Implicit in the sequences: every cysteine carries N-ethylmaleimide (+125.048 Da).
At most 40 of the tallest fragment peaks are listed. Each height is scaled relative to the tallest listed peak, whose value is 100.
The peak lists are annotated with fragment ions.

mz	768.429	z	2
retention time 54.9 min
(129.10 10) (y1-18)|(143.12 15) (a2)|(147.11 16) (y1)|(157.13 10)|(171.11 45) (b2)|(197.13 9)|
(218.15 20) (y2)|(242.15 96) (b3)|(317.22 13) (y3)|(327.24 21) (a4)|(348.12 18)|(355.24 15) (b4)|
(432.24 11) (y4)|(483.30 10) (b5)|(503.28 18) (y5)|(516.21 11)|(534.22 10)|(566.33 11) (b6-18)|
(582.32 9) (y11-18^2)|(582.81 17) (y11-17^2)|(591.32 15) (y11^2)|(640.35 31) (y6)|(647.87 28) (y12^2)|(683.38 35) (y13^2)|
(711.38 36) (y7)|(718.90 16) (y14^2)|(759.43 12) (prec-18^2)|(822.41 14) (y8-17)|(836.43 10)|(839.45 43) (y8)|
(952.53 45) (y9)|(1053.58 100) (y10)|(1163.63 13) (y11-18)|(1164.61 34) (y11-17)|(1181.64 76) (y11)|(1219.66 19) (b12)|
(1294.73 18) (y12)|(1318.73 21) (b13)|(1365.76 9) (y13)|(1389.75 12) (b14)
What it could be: {"VAALQTLQAHADVAK": "99%"}
Modifications: none
Elemental formula: C67H114N20O21
Monoisotopic mass: 1534.8467 Da
Matched intensity: 93%
Cleavages seen: 14 of 14
Cleavage: one end was not made by the enzyme
Order not fixed by the main ion series: none

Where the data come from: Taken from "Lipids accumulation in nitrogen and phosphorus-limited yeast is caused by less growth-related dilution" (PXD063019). Organisms in this study: Yarrowia lipolytica and Rhodotorula toruloides. Recorded for this sample: strain: IFO0880; material: cells; method: label-free data-dependent acquisition, Orbitrap Fusion Lumos. The proteins had been digested by trypsin. These are HCD spectra.